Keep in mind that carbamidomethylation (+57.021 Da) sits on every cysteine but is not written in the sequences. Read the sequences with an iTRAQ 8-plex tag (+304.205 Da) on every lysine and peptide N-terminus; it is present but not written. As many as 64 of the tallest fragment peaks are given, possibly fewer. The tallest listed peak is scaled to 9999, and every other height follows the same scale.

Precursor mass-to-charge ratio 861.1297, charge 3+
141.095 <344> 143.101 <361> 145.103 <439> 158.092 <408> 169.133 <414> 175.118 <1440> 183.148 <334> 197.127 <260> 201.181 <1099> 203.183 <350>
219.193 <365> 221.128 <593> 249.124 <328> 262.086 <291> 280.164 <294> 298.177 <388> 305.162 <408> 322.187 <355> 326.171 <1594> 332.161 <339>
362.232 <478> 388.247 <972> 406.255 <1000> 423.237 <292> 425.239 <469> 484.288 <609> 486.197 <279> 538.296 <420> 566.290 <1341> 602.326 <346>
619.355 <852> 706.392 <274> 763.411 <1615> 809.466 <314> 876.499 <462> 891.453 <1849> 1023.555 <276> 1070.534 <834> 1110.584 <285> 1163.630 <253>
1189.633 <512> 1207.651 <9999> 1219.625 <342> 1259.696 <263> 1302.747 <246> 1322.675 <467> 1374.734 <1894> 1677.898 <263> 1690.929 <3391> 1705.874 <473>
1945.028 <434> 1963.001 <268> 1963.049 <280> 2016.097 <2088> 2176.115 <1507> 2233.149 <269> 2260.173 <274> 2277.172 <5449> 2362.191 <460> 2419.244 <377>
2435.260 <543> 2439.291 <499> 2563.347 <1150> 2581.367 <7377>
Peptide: TCPLDVIRDPSFIGSPVTFR
Conf.: 99%
Mods: only the fixed ones
Elemental formula: C109[13C]7H185N30[15N]O33S
Precursor error: -0.2 ppm
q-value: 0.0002
Order not fixed by the main ion series: P3-D5, V6-R8, P16-V17
Fragment annotation: {"y11": 1207.65, "prec": 2581.37, "y15": 1690.93, "y18": 2016.10, "b9": 1374.73, "b5": 891.45, "y7": 763.41, "internal-PLD": 326.17, "y19": 2176.12, "y1": 175.12, "b2": 566.29, "b1": 406.26, "y5": 619.36, "internal-DVIR": 484.29, "internal-TF-CO": 221.13, "y11-H2O": 1189.63, "b12": 1705.87, "internal-PLDV": 425.24, "y12": 1322.68, "y8": 876.50, "b15-H2O": 1945.03, "a2": 538.30, "internal-PV-CO": 169.13, "y1-NH3": 158.09, "y2-NH3": 305.16, "internal-PVT": 298.18, "y2": 322.19, "y5-NH3": 602.33, "internal-PSF": 332.16, "internal-TF": 249.12, "internal-PVT-H2O": 280.16, "y3": 423.24, "y10": 1110.58, "b15": 1963.05, "y9": 1023.56, "y6": 706.39, "b18": 2260.17, "b8": 1259.70, "a12": 1677.90, "internal-PV": 197.13}

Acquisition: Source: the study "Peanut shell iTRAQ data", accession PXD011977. In terms of species, the sample is from Arachis hypogaea. Recorded for this sample: run type: fraction series; material: shell; extract: high-pH reversed-phase peptide fraction; itraq channels: mixed treatment conditions. The protease here was trypsin. Data acquired on TripleTOF 5600.